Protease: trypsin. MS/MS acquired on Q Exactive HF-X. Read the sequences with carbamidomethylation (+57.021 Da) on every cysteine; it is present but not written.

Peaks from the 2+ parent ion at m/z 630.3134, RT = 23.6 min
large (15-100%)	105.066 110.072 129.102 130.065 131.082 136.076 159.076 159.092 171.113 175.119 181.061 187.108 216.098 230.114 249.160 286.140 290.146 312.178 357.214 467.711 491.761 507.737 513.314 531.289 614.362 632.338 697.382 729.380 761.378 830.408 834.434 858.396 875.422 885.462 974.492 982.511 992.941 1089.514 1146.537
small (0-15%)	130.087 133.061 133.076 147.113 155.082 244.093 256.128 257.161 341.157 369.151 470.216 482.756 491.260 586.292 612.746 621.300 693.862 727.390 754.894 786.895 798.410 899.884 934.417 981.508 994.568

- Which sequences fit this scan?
  LGDVNETQIDR, 99%

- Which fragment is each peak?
  171.113 (b2) | 175.119 (y1) | 286.140 (b3) | 290.146 (y2) | 531.289 (y4) | 632.338 (y5) | 761.378 (y6) | 858.396 (y7-NH3) | 875.422 (y7) | 974.492 (y8) | 1089.514 (y9) | 1146.537 (y10)

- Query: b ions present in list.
  b2 and b3.

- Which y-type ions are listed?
  y1, y2, y4, y5, y6, y7, y8, y9 and y10.

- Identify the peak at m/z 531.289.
  The peak at m/z 531.289 belongs to y4, i.e. the last 4 residues (QIDR), charge 1+.

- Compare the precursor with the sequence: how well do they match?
  Expected m/z 630.3149; deviation -2.5 ppm.